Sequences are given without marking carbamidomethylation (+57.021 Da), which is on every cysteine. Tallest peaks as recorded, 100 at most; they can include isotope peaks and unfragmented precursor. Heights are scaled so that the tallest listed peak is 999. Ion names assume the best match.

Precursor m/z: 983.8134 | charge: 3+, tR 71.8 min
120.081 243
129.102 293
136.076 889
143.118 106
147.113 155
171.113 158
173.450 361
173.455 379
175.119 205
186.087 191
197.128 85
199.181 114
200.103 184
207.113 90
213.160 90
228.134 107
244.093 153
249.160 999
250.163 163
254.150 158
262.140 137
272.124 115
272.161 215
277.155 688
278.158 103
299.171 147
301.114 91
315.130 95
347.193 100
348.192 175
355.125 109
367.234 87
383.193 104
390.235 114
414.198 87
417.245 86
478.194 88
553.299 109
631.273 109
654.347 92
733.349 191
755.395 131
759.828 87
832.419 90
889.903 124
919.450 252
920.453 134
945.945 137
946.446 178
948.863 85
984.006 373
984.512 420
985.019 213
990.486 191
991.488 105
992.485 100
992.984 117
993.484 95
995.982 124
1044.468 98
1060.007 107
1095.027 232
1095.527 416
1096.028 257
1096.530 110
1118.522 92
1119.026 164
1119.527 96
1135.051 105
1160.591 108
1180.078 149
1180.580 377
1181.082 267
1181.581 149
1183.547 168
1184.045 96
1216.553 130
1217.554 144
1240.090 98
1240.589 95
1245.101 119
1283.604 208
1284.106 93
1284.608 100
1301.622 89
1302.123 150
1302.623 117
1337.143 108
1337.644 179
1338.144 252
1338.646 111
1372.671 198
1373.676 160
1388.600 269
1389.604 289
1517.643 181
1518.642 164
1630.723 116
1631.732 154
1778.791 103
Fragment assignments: imm(F) 120.081; y1-H2O 129.102; imm(Y) 136.076; y1 147.113; a2 249.160; a2 isotope 250.163; y2 262.140; b2 277.155; b2 isotope 278.158; int. AQV 299.171; int. NEG 301.114; int. ANE 315.130; b3 348.192; y3 390.235; int. NEGI 414.198; int. YANE 478.194; y4 553.299; b6-NH3 631.273; y5 654.347; y6 755.395; b8 832.419; y16^2 945.945; y16^2 isotope 946.446; y8 1044.468; y19^2 1095.027; y19^2 isotope 1095.527; y19^2 2nd isotope 1096.028; y19^2 3rd isotope 1096.530; y21^2 1180.078; y21^2 isotope 1180.580; y21^2 2nd isotope 1181.082; y21^2 3rd isotope 1181.581; y10 1216.553; y10 isotope 1217.554; y23^2 1301.622; y23^2 isotope 1302.123; y23^2 2nd isotope 1302.623; y24^2 1337.143; y24^2 isotope 1337.644; y24^2 2nd isotope 1338.144; y24^2 3rd isotope 1338.646; y12 1388.600; y12 isotope 1389.604; y13 1517.643; y13 isotope 1518.642; y14 1630.723; y14 isotope 1631.732
Call: IYANEGIAQVLFLEGDTACETTYKDK
Match confidence: 99%
Also possible: none found
PTMs: only the fixed ones
Precursor error: +2.4 ppm
Matched intensity: 55%
Residues the ladder does not order: I1-Y2, N4-E5, G6-I7, Q9-V10, L11-F12, G15-D16, T17-A18, C19-E20

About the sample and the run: The study's record names Sulfurospirillum multivorans and Sulfurospirillum cavolei NBRC 109482. The proteins underwent trypsin digestion. The instrument in this experiment was Orbitrap Fusion; ions were fragmented by HCD.